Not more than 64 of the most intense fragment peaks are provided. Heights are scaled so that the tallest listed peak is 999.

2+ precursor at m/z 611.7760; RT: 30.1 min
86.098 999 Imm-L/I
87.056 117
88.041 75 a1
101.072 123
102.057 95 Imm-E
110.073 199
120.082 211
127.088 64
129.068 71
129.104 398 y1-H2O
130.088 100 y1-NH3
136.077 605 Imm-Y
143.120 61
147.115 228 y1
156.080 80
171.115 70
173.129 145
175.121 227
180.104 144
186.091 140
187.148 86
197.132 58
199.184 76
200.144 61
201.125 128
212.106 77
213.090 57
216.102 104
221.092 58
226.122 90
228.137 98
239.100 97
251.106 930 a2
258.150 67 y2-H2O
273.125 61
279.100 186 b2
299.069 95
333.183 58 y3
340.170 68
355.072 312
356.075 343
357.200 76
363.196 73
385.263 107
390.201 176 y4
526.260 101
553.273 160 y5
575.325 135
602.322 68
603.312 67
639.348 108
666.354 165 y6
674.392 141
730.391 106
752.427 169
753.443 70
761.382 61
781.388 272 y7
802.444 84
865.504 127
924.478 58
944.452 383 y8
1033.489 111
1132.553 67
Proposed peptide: DYYDLYGGEK
Match confidence: confident, 99%
Formula: C56H75N11O20
Theoretical neutral mass: 1221.5190 Da
Error: +15.1 ppm
Share of listed intensity explained: 48%
Cleavages seen: 7 of 9
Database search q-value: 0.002

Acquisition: Organism of origin: Homo sapiens. Conditions of this sample: strain: HK-2; material: cells; treatment: sodium oxalate. Cleaved with trypsin. Fragmentation was carried out by HCD, with Q Exactive as the instrument.